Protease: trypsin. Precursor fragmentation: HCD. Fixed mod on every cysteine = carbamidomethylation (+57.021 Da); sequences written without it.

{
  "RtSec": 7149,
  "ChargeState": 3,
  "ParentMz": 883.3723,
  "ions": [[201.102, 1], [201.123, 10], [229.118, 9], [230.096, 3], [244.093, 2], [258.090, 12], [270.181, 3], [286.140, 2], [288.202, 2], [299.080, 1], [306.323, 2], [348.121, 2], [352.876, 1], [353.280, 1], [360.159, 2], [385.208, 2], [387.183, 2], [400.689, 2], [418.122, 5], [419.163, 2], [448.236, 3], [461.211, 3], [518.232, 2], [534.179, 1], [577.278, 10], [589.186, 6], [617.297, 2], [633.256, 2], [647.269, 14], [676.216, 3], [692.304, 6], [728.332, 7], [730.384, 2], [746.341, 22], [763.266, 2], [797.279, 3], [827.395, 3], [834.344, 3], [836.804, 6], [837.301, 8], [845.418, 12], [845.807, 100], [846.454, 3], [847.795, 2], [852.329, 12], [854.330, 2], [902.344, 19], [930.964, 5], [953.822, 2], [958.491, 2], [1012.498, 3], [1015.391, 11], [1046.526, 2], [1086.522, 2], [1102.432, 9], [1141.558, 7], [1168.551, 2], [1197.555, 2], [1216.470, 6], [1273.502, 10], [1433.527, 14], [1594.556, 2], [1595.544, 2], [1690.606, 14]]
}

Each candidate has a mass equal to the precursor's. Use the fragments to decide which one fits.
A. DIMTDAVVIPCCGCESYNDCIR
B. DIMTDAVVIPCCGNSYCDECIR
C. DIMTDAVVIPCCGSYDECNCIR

Chosen: B (DIMTDAVVIPCCGNSYCDECIR). Matched b and y ion counts: 16 for A, 21 for B and 16 for C.

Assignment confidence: 99%
Interpreted peaks:
845.807	y13++
746.341	b7+
902.344	y14++
1433.527	y11+
647.269	b6+
1690.606	y13+
852.329	y6+
258.090	int(PC)
845.418	b8+
1015.391	y7+
1273.502	y10+
577.278	y4+
201.123	a2+
229.118	b2+
1102.432	y8+
837.301	y13-NH3++
728.332	b7-H2O+
836.804	y13-H2O++
1216.470	y9+
692.304	y5+
589.186	int(PCCGN)
418.122	int(PCC)
448.236	y3+
230.096	int(PC-CO)
270.181	int(AVV)
827.395	b8-H2O+
797.279	y12++
676.216	int(PCCGNS)
461.211	b4+
385.208	int(DAVV)
958.491	b9+
348.121	int(MTD)
1197.555	b11-H2O+
288.202	y2+
419.163	int(MTDA)
286.140	int(DAV)
360.159	b3+